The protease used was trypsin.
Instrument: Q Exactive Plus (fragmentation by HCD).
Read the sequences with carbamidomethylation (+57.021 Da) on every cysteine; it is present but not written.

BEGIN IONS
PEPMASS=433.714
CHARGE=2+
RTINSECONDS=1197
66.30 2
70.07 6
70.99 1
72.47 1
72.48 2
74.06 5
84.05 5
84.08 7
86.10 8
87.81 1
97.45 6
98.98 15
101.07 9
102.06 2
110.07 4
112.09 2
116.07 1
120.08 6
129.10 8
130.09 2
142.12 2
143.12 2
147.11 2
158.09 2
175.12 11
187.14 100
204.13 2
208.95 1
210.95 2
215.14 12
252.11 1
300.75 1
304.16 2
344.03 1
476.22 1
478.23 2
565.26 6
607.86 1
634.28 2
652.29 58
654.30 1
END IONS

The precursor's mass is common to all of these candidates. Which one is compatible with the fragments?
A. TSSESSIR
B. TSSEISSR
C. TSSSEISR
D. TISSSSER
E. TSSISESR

D; TISSSSER.

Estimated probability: 0.99
Assignments:
y1 175.12
y2 304.16
y4 478.23
y5 565.26
y6 652.29
b2 215.14
y1-NH3 158.09
y6-H2O 634.28
a1 74.06
a2 187.14
immonium E-H2O 84.05
immonium L/I 86.10
immonium E 102.06
immonium R-NH3 112.09